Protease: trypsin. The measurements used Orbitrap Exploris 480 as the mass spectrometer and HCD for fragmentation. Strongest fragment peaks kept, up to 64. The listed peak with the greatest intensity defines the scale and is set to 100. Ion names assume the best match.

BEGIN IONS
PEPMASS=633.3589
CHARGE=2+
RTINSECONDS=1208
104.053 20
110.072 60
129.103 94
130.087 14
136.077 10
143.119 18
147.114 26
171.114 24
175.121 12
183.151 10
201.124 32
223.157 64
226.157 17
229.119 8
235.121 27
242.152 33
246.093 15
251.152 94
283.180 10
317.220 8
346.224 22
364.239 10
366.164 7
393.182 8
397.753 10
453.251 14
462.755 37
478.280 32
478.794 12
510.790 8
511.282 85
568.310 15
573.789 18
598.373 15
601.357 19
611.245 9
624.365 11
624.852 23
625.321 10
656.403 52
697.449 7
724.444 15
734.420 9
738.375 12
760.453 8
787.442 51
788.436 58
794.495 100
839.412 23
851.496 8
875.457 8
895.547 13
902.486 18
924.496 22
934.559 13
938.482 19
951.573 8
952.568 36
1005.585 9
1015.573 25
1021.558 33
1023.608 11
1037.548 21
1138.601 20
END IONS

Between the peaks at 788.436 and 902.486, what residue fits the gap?
Observed difference: 114.050. Matching residue: asparagine (N). Residue mass: 114.043.

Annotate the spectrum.
ion	m/z
y3 +M(+15.99)NL	393.182
y7	788.436
y8 +N	902.486
y9 +L	1015.573
b2 +HL	251.152
b3 +L	364.239
b4 +N	478.280
b7 +PGK	760.453
b9++ +IM(+15.99)	510.790
y2-NH3	229.119
y7-CH4SO	724.444
y9-CH4SO	951.573
b3-H2O	346.224
a2	223.157
precursor-CH4SO++	601.357
precursor-H2O++	624.365
precursor-NH3++	624.852
int. PGK	283.180
M immonium	104.053
H immonium	110.072

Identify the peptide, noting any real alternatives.
HLLNPGKIM(+15.99)NL (0.99)
Probable second peptide in the scan: GLAAGTPVVINPR (2+), giving b2 171.114, y1 175.121, b3 242.152, b7 568.310, y5 598.373, y7 794.495, y8 895.547, y9 952.568, y10 1023.608